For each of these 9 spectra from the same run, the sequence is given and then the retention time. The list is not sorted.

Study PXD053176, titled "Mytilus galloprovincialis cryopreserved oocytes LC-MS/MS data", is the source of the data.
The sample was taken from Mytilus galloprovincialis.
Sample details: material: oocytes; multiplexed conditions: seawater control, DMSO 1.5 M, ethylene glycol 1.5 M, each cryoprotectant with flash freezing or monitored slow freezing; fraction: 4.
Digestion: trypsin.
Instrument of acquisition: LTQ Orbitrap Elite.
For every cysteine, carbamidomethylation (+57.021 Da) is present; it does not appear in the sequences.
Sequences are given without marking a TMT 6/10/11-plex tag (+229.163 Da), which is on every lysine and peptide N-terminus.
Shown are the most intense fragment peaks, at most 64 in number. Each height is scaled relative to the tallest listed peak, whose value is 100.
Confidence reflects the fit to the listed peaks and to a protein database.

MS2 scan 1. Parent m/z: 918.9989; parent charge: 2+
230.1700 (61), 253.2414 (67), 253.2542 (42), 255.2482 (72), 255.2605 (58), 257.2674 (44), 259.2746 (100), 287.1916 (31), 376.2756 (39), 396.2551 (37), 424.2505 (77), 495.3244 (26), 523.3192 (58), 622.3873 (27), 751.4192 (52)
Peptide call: GHVVTSFEPYDK (0.99)
Fragment matches: 424.2505 b2 | 230.1700 whole tag | 523.3192 b3 | 751.4192 y4 | 376.2756 y1 | 396.2551 a2 | 287.1916 b1 | 622.3873 b4 | 495.3244 a3
tR = 93.8 min

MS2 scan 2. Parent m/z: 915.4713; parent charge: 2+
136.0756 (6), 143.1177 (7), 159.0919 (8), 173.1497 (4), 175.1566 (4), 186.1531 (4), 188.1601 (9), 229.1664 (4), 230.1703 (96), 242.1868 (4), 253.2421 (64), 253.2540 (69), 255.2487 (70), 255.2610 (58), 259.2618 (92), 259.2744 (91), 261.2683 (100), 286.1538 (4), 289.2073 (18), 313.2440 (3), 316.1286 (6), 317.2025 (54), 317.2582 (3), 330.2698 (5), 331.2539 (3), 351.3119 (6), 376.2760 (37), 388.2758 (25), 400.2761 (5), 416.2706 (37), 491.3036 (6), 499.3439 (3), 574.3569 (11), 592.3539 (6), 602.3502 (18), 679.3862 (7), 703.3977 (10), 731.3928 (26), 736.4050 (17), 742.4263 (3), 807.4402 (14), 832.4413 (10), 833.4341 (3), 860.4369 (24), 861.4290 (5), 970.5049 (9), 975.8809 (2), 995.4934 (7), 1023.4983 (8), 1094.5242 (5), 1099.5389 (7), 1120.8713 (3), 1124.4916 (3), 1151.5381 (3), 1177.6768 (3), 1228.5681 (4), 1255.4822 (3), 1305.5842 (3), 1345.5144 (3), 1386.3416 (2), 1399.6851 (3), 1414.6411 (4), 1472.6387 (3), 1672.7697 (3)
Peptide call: SVWEEYAGSTDK (0.99)
Fragment matches: 230.1703 whole tag | 317.2025 b1 | 376.2760 y1 | 416.2706 b2 | 731.3928 b4 | 388.2758 a2 | 860.4369 b5 | 602.3502 b3 | 289.2073 a1 | 736.4050 y5 | 807.4402 y6 | 574.3569 a3 | 832.4413 a5 | 703.3977 a4 | 970.5049 y7 | 1023.4983 b6 | 159.0919 Imm-W | 1099.5389 y8 | 679.3862 y4 | 491.3036 y2 | 592.3539 y3 | 136.0756 Imm-Y
tR = 116.4 min

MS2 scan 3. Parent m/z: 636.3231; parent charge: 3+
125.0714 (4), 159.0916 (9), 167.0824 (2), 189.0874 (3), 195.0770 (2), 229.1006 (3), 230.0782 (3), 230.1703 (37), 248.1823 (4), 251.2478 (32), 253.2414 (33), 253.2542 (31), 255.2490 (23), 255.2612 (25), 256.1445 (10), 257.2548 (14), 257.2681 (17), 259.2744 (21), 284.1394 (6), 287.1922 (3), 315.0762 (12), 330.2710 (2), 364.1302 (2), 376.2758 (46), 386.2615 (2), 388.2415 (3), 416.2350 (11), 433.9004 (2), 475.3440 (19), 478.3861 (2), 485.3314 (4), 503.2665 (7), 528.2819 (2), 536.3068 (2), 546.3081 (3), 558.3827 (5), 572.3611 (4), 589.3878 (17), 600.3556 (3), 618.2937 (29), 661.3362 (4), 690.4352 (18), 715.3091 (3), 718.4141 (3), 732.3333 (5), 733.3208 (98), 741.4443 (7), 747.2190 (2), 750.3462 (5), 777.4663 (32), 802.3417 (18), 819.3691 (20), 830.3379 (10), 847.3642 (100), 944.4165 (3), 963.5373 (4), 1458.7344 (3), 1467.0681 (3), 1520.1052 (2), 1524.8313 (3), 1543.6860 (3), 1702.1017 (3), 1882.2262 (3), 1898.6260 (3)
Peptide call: GESDDNPWSTNVK (0.99)
Fragment matches: 847.3642 b6 | 733.3208 b5 | 376.2758 y1 | 230.1703 whole tag | 777.4663 y5 | 618.2937 b4 | 819.3691 a6 | 475.3440 y2 | 690.4352 y4 | 589.3878 y3 | 416.2350 b2 | 256.1445 int(PW-CO) | 830.3379 b6-NH3 | 159.0916 Imm-W | 503.2665 b3 | 284.1394 int(PW) | 572.3611 y3-NH3 | 287.1922 b1 | 388.2415 a2 | 944.4165 b7 | 230.0782 int(DN) | 189.0874 int(ST) | 715.3091 b5-H2O
tR = 102.3 min

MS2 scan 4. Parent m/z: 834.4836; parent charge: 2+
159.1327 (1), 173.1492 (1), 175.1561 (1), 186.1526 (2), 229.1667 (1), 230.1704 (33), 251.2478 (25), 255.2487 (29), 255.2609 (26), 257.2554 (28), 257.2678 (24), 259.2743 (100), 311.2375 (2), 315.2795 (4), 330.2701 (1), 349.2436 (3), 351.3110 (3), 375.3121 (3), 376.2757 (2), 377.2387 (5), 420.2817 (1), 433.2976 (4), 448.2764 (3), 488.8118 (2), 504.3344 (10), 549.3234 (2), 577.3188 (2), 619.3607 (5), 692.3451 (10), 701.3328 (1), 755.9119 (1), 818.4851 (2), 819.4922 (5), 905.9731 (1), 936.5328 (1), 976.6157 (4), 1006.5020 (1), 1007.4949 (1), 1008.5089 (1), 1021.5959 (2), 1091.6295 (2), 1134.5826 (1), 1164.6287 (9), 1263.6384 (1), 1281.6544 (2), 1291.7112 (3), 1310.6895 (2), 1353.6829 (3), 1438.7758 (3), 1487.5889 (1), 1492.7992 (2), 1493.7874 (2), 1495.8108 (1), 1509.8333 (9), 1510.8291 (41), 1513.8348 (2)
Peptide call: FAEDKDAGK (0.99)
Fragment matches: 230.1704 whole tag | 504.3344 y3 | 692.3451 b4 | 1164.6287 b6 | 619.3607 y4 | 377.2387 b1 | 976.6157 y5 | 433.2976 y2 | 349.2436 a1 | 448.2764 b2 | 376.2757 y1 | 488.8118 y5++ | 577.3188 b3 | 549.3234 a3 | 420.2817 a2
tR = 76.9 min

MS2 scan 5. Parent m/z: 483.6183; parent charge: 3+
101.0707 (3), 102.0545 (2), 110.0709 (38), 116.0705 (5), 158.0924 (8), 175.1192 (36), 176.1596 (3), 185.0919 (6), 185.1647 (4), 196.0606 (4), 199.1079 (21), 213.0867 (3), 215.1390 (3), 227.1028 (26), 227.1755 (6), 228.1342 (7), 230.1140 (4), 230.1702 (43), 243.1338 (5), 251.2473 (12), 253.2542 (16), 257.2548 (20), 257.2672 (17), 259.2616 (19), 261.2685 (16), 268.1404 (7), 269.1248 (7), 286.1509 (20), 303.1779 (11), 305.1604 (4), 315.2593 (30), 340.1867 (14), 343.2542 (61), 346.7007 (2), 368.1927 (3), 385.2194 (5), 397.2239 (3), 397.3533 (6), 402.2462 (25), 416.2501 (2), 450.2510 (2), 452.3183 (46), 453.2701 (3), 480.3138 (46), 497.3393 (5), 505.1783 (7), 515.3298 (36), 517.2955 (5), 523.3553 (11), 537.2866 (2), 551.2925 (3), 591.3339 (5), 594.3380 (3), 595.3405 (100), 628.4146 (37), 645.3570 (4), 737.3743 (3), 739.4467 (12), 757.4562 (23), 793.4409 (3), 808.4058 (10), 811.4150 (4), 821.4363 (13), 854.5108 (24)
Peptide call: LHDPELLVQR (0.99)
Fragment matches: 595.3405 b3 | 343.2542 b1 | 480.3138 b2 | 452.3183 a2 | 230.1702 whole tag | 110.0709 Imm-H | 628.4146 y5 | 515.3298 y4 | 175.1192 y1 | 315.2593 a1 | 227.1028 int(PE) | 402.2462 y3 | 854.5108 y7 | 757.4562 y6 | 199.1079 int(PE-CO) | 286.1509 y2-NH3 | 340.1867 int(PEL) | 821.4363 b5 | 739.4467 y6-H2O | 303.1779 y2 | 158.0924 y1-NH3 | 228.1342 int(VQ) | 227.1755 int(LL) | 185.0919 int(DP-CO) | 243.1338 int(EL) | 385.2194 y3-NH3 | 213.0867 int(DP) | 453.2701 int(PELL) | 793.4409 a5 | 101.0707 Imm-Q | 215.1390 int(EL-CO) | 102.0545 Imm-E | 346.7007 b4++
tR = 93.3 min

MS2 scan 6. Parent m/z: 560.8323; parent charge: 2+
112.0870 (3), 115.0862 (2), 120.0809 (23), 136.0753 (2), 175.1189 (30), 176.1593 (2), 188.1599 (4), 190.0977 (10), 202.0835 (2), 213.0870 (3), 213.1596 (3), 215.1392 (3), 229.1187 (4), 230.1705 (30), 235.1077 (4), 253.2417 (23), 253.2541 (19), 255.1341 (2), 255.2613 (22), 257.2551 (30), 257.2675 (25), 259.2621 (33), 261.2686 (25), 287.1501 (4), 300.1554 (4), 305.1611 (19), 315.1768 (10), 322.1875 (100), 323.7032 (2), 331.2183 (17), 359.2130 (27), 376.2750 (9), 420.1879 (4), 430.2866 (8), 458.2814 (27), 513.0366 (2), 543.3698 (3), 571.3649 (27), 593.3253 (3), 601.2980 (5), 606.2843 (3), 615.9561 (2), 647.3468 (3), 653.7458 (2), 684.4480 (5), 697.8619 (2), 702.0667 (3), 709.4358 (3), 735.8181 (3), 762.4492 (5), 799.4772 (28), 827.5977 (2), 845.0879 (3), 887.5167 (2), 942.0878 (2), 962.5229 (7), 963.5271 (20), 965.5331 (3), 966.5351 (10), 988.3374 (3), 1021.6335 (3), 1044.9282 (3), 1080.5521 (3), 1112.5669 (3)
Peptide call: EVILDFR (0.95)
Fragment matches: 322.1875 y2 | 175.1189 y1 | 230.1705 whole tag | 799.4772 b5 | 458.2814 b2 | 571.3649 b3 | 359.2130 b1 | 120.0809 Imm-F | 305.1611 y2-NH3 | 331.2183 a1 | 430.2866 a2 | 762.4492 y6 | 684.4480 b4 | 420.1879 y3-NH3 | 229.1187 int(LD) | 543.3698 a3 | 213.1596 int(VI) | 112.0870 Imm-R-NH3
tR = 125.5 min

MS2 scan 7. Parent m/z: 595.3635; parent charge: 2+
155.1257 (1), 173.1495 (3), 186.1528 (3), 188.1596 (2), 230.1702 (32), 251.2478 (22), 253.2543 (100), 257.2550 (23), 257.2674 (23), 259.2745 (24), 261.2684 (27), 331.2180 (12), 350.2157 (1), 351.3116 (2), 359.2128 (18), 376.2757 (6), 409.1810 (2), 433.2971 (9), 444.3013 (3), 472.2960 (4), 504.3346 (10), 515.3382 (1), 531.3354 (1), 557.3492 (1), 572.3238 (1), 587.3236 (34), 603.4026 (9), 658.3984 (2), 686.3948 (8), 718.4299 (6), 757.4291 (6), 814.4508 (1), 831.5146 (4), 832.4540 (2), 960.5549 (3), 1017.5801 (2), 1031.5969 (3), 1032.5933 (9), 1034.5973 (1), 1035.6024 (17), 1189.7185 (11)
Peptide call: EIDVAGK (0.99)
Fragment matches: 587.3236 b3 | 230.1702 whole tag | 359.2128 b1 | 331.2180 a1 | 1189.7185 prec | 504.3346 y3 | 603.4026 y4 | 433.2971 y2 | 686.3948 b4 | 718.4299 y5 | 757.4291 b5 | 376.2757 y1 | 831.5146 y6 | 472.2960 b2 | 444.3013 a2 | 658.3984 a4 | 814.4508 b6
tR = 88.7 min

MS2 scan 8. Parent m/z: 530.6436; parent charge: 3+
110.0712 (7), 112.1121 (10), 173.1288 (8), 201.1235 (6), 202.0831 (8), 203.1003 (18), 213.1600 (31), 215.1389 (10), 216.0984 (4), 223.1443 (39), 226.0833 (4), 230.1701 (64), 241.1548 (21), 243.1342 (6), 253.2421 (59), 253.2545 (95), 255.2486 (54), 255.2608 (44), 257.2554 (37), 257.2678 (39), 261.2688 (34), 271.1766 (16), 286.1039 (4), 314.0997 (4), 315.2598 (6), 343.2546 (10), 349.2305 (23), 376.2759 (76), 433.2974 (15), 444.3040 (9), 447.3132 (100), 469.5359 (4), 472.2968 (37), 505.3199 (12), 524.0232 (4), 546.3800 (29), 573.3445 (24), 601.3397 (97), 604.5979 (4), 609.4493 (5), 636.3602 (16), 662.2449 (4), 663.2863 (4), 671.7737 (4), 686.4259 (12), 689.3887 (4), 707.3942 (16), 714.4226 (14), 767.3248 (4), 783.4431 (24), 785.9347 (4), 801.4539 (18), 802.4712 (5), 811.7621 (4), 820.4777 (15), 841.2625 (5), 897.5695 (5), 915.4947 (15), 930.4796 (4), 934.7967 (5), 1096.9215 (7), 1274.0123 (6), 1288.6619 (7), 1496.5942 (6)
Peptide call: IEELSENIGK (0.99)
Fragment matches: 601.3397 b3 | 376.2759 y1 | 230.1701 whole tag | 472.2968 b2 | 546.3800 y3 | 573.3445 a3 | 783.4431 b5-H2O | 801.4539 b5 | 433.2974 y2 | 714.4226 b4 | 686.4259 a4 | 343.2546 b1 | 444.3040 a2 | 315.2598 a1
tR = 114.5 min

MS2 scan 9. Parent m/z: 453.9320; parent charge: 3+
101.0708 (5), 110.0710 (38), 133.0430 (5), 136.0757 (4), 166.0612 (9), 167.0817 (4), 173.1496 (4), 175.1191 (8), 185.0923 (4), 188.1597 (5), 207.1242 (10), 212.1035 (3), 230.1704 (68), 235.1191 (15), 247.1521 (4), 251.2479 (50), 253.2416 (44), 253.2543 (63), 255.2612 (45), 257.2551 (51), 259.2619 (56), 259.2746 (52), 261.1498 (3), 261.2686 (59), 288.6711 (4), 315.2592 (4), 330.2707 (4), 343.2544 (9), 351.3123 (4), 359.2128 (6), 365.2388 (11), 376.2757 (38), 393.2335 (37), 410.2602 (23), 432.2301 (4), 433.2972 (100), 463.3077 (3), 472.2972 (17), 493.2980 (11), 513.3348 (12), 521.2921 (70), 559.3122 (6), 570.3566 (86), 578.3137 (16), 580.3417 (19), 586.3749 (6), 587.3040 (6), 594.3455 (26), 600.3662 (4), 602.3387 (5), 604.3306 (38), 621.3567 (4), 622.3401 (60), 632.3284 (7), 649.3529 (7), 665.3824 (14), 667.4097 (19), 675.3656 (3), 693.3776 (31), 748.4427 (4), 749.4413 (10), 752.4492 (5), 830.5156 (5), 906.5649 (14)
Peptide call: YQTAPHGK (0.99)
Fragment matches: 433.2972 y2 | 570.3566 y3 | 521.2921 b2 | 230.1704 whole tag | 622.3401 b3 | 604.3306 b3-H2O | 110.0710 Imm-H | 376.2757 y1 | 393.2335 b1 | 693.3776 b4 | 594.3455 a3 | 667.4097 y4 | 235.1191 int(PH) | 665.3824 a4 | 365.2388 a1 | 493.2980 a2 | 207.1242 int(PH-CO) | 101.0708 Imm-Q | 136.0757 Imm-Y | 675.3656 b4-H2O
tR = 49.2 min